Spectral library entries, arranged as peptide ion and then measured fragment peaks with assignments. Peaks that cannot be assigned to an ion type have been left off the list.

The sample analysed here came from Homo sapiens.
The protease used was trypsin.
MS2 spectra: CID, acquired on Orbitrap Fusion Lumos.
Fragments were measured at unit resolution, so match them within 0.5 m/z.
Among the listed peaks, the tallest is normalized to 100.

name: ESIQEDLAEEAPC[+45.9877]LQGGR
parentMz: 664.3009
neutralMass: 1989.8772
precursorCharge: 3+
mz: [289.13, 330.18, 388.77, 417.19, 424.32, 458.26, 508.27, 530.26, 553.32, 572.78, 587.26, 599.33, 608.39, 636.33, 679.33, 767.47, 776.35, 777.29, 787.94, 815.29, 847.30, 868.43, 886.41, 976.38, 1015.45, 1126.48, 1144.42, 1197.51, 1215.54, 1216.52]
abundance: [6, 7, 44, 6, 8, 4, 12, 7, 5, 45, 5, 10, 47, 10, 5, 3, 100, 20, 4, 8, 9, 4, 11, 5, 5, 4, 9, 3, 15, 6]
assignment: ["y(3)", "b(3)", "y(7)(2+)", "y(4)", "y(8)(2+)", "b(4)", "b(9)(2+)", "y(5)", "y(10)(2+)", "b(10)(2+)", "b(5)", "b(11)-18(2+)", "b(11)(2+)", "y(12)-18(2+)", "y(6)", "y(14)(2+)", "y(7)", "y(7) isotope", "b(14)(2+)", "b(7)", "y(8)", "b(8)-18", "b(8)", "y(9)", "b(9)", "b(10)-18", "b(10)", "b(11)-18", "b(11)", "b(11) isotope"]
Estimated confidence: 0.99

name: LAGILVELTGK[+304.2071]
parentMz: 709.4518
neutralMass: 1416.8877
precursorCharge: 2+
mz: [327.30, 355.20, 440.33, 451.33, 468.27, 508.31, 509.23, 539.39, 567.38, 609.39, 610.29, 678.40, 696.46, 697.56, 700.42, 722.46, 781.48, 791.56, 809.49, 810.49, 833.56, 851.47, 852.46, 892.52, 893.52, 910.52, 911.47, 949.53, 950.58, 967.55, 968.55, 1063.60]
abundance: [4, 5, 3, 54, 7, 100, 7, 7, 19, 63, 5, 5, 24, 5, 41, 26, 8, 3, 36, 6, 3, 35, 8, 30, 5, 34, 8, 12, 21, 9, 3, 9]
assignment: ["a(4)", "b(4)", "a(5)", "y(1)", "b(5)", "y(2)", "y(2) isotope", "a(6)", "b(6)", "y(3)", "y(3) isotope", "b(7)-18", "b(7)", "b(7) isotope", "p-18(2+)", "y(4)", "a(8)", "b(8)-18", "b(8)", "b(8) isotope", "y(5)-18", "y(5)", "y(5) isotope", "b(9)-18", "b(9)-18 isotope", "b(9)", "b(9) isotope", "b(10)-18", "y(6)", "b(10)", "b(10) isotope", "y(7)"]
Estimated confidence: 0.99

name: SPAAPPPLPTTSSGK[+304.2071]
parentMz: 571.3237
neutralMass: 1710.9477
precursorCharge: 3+
mz: [256.12, 309.13, 327.18, 451.31, 452.36, 491.31, 506.97, 508.32, 509.35, 550.34, 559.46, 565.23, 594.02, 595.31, 622.55, 682.45, 684.49, 693.56, 731.30, 732.36, 929.50]
abundance: [5, 2, 19, 12, 4, 12, 18, 46, 6, 31, 100, 10, 31, 18, 13, 6, 11, 48, 14, 4, 3]
assignment: ["b(3)", "b(4)-18", "b(4)", "y(1)", "y(1) isotope", "y(7)(2+) or y(2)-17", "b(11)-18(2+)", "y(2)", "y(2) isotope", "b(12)-18(2+)", "b(12)(2+)", "p-18(3+)", "b(13)-18(2+)", "y(3)", "b(14)-18(2+)", "y(4)", "y(11)-18(2+)", "y(11)(2+)", "b(8)", "b(8) isotope", "b(10)"]
Estimated confidence: 0.99

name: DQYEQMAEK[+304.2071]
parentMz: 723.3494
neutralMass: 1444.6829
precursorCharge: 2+
mz: [434.22, 451.31, 519.28, 536.23, 580.39, 581.47, 634.40, 651.35, 652.41, 664.37, 714.24, 782.39, 795.32, 866.35, 867.29, 910.56, 995.39, 996.19, 1039.50]
abundance: [17, 100, 22, 23, 50, 21, 33, 63, 10, 13, 55, 27, 35, 30, 9, 37, 43, 15, 10]
assignment: ["y(1)-17", "y(1)", "b(4)-17", "b(4)", "y(2)", "y(2) isotope", "y(3)-17", "y(3)", "y(3) isotope", "b(5)", "p-18(2+)", "y(4)", "b(6)", "b(7)", "b(7) isotope", "y(5)", "b(8)", "b(8) isotope", "y(6)"]
Estimated confidence: 0.99